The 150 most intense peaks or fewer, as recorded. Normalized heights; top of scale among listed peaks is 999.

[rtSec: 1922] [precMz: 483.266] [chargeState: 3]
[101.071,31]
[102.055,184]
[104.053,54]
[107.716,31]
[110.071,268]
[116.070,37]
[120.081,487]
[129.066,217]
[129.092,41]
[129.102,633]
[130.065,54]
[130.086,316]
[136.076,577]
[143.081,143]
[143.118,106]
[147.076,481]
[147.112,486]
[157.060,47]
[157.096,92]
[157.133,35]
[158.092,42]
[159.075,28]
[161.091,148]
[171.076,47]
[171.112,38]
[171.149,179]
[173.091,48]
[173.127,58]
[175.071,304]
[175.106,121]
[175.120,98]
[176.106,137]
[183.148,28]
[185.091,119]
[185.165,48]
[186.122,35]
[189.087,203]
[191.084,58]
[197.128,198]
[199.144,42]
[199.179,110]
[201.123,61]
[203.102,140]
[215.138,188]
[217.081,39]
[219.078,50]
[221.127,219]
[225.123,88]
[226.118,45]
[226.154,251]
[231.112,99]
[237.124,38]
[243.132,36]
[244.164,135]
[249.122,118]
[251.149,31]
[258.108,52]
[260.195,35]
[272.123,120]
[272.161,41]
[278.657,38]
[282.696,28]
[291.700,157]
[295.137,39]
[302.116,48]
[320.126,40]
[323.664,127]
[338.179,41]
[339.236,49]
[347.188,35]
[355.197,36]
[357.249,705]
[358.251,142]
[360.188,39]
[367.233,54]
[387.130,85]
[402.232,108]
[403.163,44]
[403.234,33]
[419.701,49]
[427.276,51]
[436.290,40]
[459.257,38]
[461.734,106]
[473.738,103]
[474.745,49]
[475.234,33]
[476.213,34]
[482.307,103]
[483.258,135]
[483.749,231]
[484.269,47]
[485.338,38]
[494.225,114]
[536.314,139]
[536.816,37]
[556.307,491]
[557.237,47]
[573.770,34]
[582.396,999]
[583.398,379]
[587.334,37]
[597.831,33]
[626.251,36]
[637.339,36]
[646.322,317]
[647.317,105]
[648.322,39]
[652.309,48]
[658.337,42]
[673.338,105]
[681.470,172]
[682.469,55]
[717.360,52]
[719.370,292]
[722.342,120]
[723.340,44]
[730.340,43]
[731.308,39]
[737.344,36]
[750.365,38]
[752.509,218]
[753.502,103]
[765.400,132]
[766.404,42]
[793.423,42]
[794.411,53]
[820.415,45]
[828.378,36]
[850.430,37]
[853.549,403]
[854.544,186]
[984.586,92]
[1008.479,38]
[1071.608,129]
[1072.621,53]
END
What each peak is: 147.112 (y1 +K); 260.195 (y2 +L); 357.249 (y3 +P); 485.338 (y4 +K); 582.396 (y5 +P); 291.700 (y5++); 681.470 (y6 +V); 752.509 (y7 +A); 853.549 (y8 +T); 427.276 (y8++); 984.586 (y9 +M); 1071.608 (y10 +S); 536.314 (y10++); 175.071 (b2 +SS); 129.102 (y1-H2O); 130.086 (y1-NH3); 339.236 (y3-H2O); 157.060 (b2-H2O); 258.108 (b3-H2O); 147.076 (a2); 272.161 (int. TAV); 302.116 (int. TSM-H2O); 320.126 (int. TSM); 436.290 (int. PKPL); 104.053 (imm(M)); 358.251 (y3 isotope); 536.816 (y10++ isotope); 583.398 (y5 isotope); 682.469 (y6 isotope)
Proposed sequence: SSTTSMTAVPKPLK
Reliability: 99%
Calculated mass: 1446.7752 Da
Share of listed intensity explained: 38%
Cleavages seen: 11 of 13
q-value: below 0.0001
Protein match: 26S proteasome non-ATPase regulatory subunit 2 (A0A7M7G7S1)
Neutral mass: 1446.776 Da
Order not fixed by the main ion series: none
Probably co-isolated: FTYPSQPK [z=2] - 244.164 (y2); 249.122 (b2); 459.257 (y4); 556.307 (y5); 719.370 (y6); 820.415 (y7)

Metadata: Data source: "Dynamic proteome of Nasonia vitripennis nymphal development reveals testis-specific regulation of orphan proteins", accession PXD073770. The sample comes from Nasonia vitripennis. Digestion protease: trypsin. Mass spectrometer: Q Exactive HF.